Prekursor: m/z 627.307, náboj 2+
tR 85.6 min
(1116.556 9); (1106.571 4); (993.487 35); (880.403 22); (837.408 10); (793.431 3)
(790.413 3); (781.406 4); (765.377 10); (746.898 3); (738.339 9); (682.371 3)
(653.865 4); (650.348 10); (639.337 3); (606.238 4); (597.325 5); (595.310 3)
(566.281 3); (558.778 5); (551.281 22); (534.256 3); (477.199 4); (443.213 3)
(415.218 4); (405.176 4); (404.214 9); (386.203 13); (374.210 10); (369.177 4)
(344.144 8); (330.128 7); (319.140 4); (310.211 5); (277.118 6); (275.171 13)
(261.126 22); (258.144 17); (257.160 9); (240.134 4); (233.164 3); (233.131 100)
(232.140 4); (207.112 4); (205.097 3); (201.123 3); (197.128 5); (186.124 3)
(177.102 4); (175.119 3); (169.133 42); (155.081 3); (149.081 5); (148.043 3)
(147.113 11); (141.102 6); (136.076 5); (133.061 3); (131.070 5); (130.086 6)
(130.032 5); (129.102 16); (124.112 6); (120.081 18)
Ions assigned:
  147.113 y1 +K
  275.171 y2 +Q
  404.214 y3 +E
  551.281 y4 +F
  650.348 y5 +V
  765.377 y6 +D
  880.403 y7 +D
  993.487 y8 +L
  1106.571 y9 +I
  261.126 b2 +M(ox)I
  374.210 b3 +L
  129.102 y1-H2O
  130.086 y1-NH3
  257.160 y2-H2O
  258.144 y2-NH3
  386.203 y3-H2O
  534.256 y4-NH3
  197.128 b2-CH4SO
  310.211 b3-CH4SO
  639.337 b6-CH4SO
  233.131 a2
  595.310 p-CH4SO 2+
  277.118 internal FE
  330.128 internal DDV
  344.144 internal LDD
  405.176 internal FEQ
  443.213 internal LDDV
  477.199 internal DDVF
  120.081 F immonium
Call: M(ox)ILDDVFEQK
Certainty: firm
Mods: oxidation on M1
Formula: C55H88N12O19S
Calculated monoisotopic mass: 1252.6009 Da
Bond coverage: 9 of 9
Protein: Band 7 domain-containing protein (AXG93_2931s1000, A0A176VVM3)
Residues: 104-113
Precursor neutral mass: 1252.599 Da
Stretches of unproven order: none

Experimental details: The specimen is from Marchantia polymorpha. Enzymatic digestion was performed using trypsin. The spectra come from Orbitrap Exploris 480, and fragmentation was by HCD.